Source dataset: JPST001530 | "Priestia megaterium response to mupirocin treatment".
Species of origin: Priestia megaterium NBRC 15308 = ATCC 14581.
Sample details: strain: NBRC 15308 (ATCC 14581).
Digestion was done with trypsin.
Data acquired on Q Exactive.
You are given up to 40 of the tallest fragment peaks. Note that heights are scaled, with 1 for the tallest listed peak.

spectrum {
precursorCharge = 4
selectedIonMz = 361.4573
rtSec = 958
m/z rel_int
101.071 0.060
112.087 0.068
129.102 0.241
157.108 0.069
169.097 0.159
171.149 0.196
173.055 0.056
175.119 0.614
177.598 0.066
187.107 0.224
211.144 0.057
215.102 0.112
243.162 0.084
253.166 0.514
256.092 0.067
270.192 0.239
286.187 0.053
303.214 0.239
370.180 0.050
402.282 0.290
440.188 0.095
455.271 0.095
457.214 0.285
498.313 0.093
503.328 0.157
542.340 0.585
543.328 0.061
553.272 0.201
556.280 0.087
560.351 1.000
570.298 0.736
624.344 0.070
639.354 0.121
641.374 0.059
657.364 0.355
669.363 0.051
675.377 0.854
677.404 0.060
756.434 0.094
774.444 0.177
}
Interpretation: LRQGDVVDGTVKR
Probability correct: 0.99
Modified residues: none
Calculated monoisotopic mass: 1441.8001 Da
Precursor mass error: -0.0 ppm
Intensity explained: 84%
Backbone bonds with an ion: 10 of 12
Precursor neutral mass: 1441.800 Da
Fragment ions:
Imm-Q 101.07
Imm-R-NH3 112.09
y1-H2O 157.11
internal GD 173.06
y1 175.12
internal DV-CO 187.11
internal DV 215.10
y4-H2O²⁺ 243.16
b2-NH3 253.17
b2 270.19
y2-NH3 286.19
y2 303.21
y3 402.28
b4 455.27
internal RQGD 457.21
y4 503.33
y5-H2O 542.34
y5-NH3 543.33
b5-NH3 553.27
y5 560.35
b5 570.30
a6 641.37
y6-H2O 657.36
b6 669.36
y6 675.38
y7-H2O 756.43
y7 774.44